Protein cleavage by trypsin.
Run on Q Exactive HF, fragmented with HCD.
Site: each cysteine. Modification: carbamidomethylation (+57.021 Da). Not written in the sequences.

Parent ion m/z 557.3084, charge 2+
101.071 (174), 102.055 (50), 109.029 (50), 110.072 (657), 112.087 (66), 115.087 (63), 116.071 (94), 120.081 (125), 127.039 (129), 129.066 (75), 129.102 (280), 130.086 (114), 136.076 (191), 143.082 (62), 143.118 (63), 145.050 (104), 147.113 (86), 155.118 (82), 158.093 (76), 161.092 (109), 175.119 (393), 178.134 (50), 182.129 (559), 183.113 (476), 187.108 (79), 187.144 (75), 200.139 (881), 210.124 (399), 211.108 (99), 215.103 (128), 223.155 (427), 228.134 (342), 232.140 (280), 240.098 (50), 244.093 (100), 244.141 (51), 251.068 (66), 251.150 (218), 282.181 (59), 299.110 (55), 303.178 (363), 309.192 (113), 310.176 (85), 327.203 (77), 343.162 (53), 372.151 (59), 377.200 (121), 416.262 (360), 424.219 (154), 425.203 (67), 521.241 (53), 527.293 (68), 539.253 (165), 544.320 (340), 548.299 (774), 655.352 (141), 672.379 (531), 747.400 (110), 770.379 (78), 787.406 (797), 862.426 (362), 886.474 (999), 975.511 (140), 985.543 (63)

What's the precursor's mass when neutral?
A neutral mass of 1112.602 Da follows from (m/z − 1.00728) × 2.

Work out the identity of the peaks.
175.119,y1
232.140,y2
303.178,y3
416.262,y4
544.320,y5
672.379,y6
787.406,y7
886.474,y8
985.543,y9
228.134,b2
327.203,b3
158.093,y1-NH3
527.293,y5-NH3
655.352,y6-NH3
770.379,y7-NH3
210.124,b2-H2O
211.108,b2-NH3
309.192,b3-H2O
310.176,b3-NH3
424.219,b4-H2O
425.203,b4-NH3
101.071,a1
200.139,a2
548.299,parent-H2O++
129.066,int AG
187.108,int VD-CO
215.103,int VD
244.093,int DQ
343.162,int VDQ
372.151,int DQQ
112.087,R-NH3 immonium

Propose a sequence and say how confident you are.
- QVVDQQLAGR (99%)

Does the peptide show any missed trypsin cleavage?
None.